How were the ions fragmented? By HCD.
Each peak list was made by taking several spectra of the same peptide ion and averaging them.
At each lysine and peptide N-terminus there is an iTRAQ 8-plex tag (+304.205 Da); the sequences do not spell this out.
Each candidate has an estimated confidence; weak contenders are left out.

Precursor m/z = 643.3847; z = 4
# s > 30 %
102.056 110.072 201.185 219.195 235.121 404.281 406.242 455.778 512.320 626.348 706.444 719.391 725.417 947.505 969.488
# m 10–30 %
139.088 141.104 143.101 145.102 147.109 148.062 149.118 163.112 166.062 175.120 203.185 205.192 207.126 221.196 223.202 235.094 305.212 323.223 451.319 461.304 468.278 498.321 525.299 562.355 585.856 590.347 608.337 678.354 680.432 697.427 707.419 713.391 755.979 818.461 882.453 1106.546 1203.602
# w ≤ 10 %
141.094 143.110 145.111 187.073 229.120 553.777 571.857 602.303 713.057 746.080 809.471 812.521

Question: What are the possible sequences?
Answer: VGEEVEIVGIKETQK, secure, 99%

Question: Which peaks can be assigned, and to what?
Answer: 719.391 is b4; 947.505 is b6; 102.056 is imm(E); 706.444 is y7++; 404.281 is b1; 305.212 is cleaved tag; 818.461 is b5; 451.319 is y1; 590.347 is b3; 755.979 is y8++; 461.304 is b2; 562.355 is a3; 680.432 is y3; 809.471 is y4; 812.521 is y9++

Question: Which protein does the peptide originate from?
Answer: Elongation factor Tu 2 (tufB, P0CE48), residues 239 to 253 (other genes whose proteins hold it: 1).

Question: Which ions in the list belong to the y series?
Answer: y1, y3, y4, y7, y8 and y9.

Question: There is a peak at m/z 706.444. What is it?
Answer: You are looking at y7++ at m/z 706.444, which corresponds to the last 7 residues (GIKETQK), charge 2+.